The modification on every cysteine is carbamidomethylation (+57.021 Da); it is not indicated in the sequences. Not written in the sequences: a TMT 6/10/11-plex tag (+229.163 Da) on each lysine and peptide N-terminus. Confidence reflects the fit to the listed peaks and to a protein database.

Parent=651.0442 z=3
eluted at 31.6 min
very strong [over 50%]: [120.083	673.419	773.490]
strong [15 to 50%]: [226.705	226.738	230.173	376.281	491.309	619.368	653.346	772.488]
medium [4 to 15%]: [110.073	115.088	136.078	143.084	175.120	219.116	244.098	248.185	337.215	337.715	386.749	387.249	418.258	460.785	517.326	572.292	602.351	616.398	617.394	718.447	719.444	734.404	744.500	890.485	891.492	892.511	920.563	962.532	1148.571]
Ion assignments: y_1 +K (376.281) | y_2 +D (491.309) | y_3 +Q (619.368) | y_4 +V (718.447) | y_6 +GD (890.485) | b_2 +TS (418.258) | b_3 +V (517.326) | b_4 +V (616.398) | b_5 +G (673.419) | b_6 +V (772.488) | y_3-NH3 (602.351) | a_6 (744.500) | int(AA-CO) (115.088) | int(AA) (143.084) | int(FA) (219.116) | int(QD) (244.098) | imm F (120.083) | whole tag (230.173)
Proposed sequence: TSVVGVFAAGDVQDK, high
Calculated mass: 1950.0828 Da
Precursor error: +14.3 ppm
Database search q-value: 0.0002
Stretches of unproven order: T1-S2, F7-A9, G10-D11

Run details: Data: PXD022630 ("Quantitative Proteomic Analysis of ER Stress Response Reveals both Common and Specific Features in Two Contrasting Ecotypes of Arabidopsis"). The sample analysed here came from Arabidopsis thaliana. Experimental condition: material: whole seedlings. Protease for the digest: trypsin. Peptides were fragmented with HCD and the spectra were recorded on Q Exactive.